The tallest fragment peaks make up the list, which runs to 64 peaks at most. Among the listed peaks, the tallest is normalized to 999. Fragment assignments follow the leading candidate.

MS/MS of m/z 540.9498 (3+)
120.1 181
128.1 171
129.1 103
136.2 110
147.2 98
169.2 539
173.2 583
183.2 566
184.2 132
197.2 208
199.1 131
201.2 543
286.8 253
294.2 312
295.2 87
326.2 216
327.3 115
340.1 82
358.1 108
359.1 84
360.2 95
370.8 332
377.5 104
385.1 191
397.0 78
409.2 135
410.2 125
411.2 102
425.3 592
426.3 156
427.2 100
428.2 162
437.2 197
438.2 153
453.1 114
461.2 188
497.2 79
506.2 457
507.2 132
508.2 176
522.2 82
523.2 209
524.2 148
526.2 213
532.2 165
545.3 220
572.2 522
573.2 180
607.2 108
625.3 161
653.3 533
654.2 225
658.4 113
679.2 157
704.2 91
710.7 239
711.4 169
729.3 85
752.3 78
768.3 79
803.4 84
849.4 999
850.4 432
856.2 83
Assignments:
147.2  y1 +K
294.2  y2 +F
409.2  y3 +D
506.2  y4 +P
653.3  y5 +F
752.3  y6 +V
849.4  y7 +P
425.3  y7 2+
201.2  b2 +VT
397.0  b4 +PV
526.2  b5 +E
625.3  b6 +V
508.2  b5-H2O
173.2  a2
607.2  b11 2+ or b6-H2O
120.1  immonium F
507.2  y4 M+1
654.2  y5 M+1
850.4  y7 M+1
Peptide call: VTPVEVM[+15.9949]PVFPDFK - 99%
Modified residues: oxidation on M7
Formula: C77H117N15O21S
Precursor error: +0.4 ppm
Intensity explained: 44%
Bond coverage: 11 of 13
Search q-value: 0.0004
Protein match: RNA polymerase II-associated factor 1 homolog (Paf1, Q8K2T8)
Protein positions: 199-212
Protein's organism: Mus musculus
Precursor neutral mass: 1619.828 Da
Residues the ladder does not order: V1-T2, P3-V4

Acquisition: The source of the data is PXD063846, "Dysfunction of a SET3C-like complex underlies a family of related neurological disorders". Sample species: Mus musculus. Experimental condition: material: cells; treatment: bait: wild-type EGFP-ANKRD11. The digesting enzyme was trypsin. Fragmentation was done with HCD. MS2 resolution: low (0.5 m/z tolerance).